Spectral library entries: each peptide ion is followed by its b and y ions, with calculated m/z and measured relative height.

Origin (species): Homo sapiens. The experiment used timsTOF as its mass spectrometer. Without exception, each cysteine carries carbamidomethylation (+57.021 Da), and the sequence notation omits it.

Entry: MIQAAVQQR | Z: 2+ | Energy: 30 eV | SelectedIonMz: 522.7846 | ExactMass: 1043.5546
# MZ, rel_int %, Ion
303.178, 20.20, y2
373.190, 35.74, b3
431.236, 22.28, y3
444.228, 38.87, b4
515.265, 22.28, b5
530.305, 21.77, y4
601.342, 96.09, y5
614.333, 27.20, b6
672.379, 100.00, y6
742.392, 16.06, b7
800.437, 97.95, y7
870.450, 9.84, b8
913.521, 18.14, y8

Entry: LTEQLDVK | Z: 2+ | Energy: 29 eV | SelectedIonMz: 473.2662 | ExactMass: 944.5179
# MZ, rel_int %, Ion
215.139, 14.22, b2
474.292, 25.12, y4
585.324, 27.10, b5
602.351, 21.34, y5
700.351, 7.33, b6
731.393, 100.00, y6
799.420, 17.77, b7
832.441, 15.78, y7

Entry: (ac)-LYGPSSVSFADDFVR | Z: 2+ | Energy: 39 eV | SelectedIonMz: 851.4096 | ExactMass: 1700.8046
# MZ, rel_int %, Ion
274.187, 38.94, y2
319.165, 19.23, b2
376.187, 68.26, b3
421.256, 21.15, y3
536.283, 56.25, y4
560.271, 73.54, b5
647.304, 33.18, b6
651.310, 48.07, y5
722.347, 46.14, y6
746.372, 45.19, b7
833.404, 63.96, b8
869.415, 78.37, y7
956.447, 100.00, y8
980.472, 34.13, b9
1051.510, 17.79, b10
1055.516, 29.81, y9
1142.548, 55.76, y10
1229.580, 29.32, y11
1326.632, 22.12, y12
1383.654, 38.45, y13
1527.700, 26.93, b14